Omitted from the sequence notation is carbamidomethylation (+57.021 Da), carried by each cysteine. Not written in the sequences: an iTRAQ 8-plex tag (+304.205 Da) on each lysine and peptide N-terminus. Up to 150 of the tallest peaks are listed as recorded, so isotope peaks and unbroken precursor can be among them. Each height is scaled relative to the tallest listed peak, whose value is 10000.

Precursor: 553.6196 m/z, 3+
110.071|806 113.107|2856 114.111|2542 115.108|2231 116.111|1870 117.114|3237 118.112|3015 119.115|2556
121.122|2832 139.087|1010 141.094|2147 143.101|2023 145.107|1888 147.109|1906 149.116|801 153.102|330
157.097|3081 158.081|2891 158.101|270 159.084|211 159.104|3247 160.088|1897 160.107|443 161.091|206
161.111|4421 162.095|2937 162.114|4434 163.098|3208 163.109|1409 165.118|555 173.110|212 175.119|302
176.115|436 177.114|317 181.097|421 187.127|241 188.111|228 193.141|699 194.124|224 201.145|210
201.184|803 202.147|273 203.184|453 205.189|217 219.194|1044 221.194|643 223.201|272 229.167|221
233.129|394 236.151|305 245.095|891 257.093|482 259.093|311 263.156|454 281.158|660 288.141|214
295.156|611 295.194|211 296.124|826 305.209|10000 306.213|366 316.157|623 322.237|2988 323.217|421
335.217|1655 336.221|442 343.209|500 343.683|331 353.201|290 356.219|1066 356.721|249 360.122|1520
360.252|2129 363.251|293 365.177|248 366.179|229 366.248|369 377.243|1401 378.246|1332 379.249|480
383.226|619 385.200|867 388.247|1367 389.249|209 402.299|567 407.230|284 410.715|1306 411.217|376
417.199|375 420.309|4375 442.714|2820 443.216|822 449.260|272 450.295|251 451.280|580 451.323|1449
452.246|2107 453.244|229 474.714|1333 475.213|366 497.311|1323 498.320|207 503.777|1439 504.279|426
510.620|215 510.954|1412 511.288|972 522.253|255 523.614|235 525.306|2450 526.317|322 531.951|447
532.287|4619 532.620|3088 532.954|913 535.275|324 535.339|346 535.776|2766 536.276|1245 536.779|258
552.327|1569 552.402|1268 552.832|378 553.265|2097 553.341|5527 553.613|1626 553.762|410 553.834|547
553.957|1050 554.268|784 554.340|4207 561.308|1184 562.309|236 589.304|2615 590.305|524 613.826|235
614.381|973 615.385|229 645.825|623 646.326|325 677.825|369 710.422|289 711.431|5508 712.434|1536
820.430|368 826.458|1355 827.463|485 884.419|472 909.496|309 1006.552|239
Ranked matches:
1. M[Oxidation]HPM[Oxidation]DPYK (0.99)
Modifications: oxidation on M1 and oxidation on M4 | Molecular formula: C59[13C]14H115N17[15N]2O20S2 | Monoisotopic mass: 1657.8418 Da | Mass error: -2.9 ppm | From protein: uroporphyrinogen decarboxylase (PTTT1_LOCUS46383, A0A8J9SHH4) | Protein positions: 1-8 | Species: Phaeodactylum tricornutum | Precursor neutral mass: 1657.837 Da | Residues whose order the peaks leave open: Y7-K8
Matched peaks: whole tag at 305.209, y(3) at 711.431, precursor-CH4SO+++ at 532.287, tag reporter at 117.114, precursor-CH4SO+++ isotope at 532.620, tag reporter at 118.112, tag reporter at 113.107, tag reporter at 121.122, y(6)++ at 535.776, b(2) at 589.304, tag reporter at 119.115, tag reporter at 114.111, b(2)-CH4SO at 525.306, tag reporter at 115.108, b(1) at 452.246, tag reporter at 116.111, y(3) isotope at 712.434, y(6)-CH4SO++ at 503.777, y(4) at 826.458, b(5)++ at 474.714, y(6)++ isotope at 536.276, a(2) at 561.308, y(3)++ at 356.219, y(2) at 614.381, precursor-CH4SO+++ 2nd isotope at 532.954, imm. H at 110.071, b(2)++ at 295.156, b(2) isotope at 590.305, y(4) isotope at 827.463, b(5)-CH4SO at 884.419, y(6)-CH4SO++ isotope at 504.279, b(4)++ at 417.199, b(5)++ isotope at 475.213, whole tag isotope at 306.213, b(3)++ at 343.683, y(5)-CH4SO at 909.496, y(6)++ 2nd isotope at 536.779, y(3)++ isotope at 356.721, y(6)-CH4SO at 1006.552, a(2) isotope at 562.309, y(2) isotope at 615.385

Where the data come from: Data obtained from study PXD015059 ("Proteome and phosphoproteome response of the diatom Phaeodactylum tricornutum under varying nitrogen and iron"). Taxon: Phaeodactylum tricornutum. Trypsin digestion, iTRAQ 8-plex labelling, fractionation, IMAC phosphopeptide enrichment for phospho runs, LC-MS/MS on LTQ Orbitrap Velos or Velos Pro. Recorded for this sample: material: cells. The peptides result from digestion with trypsin. Instrument of acquisition: LTQ Orbitrap Velos.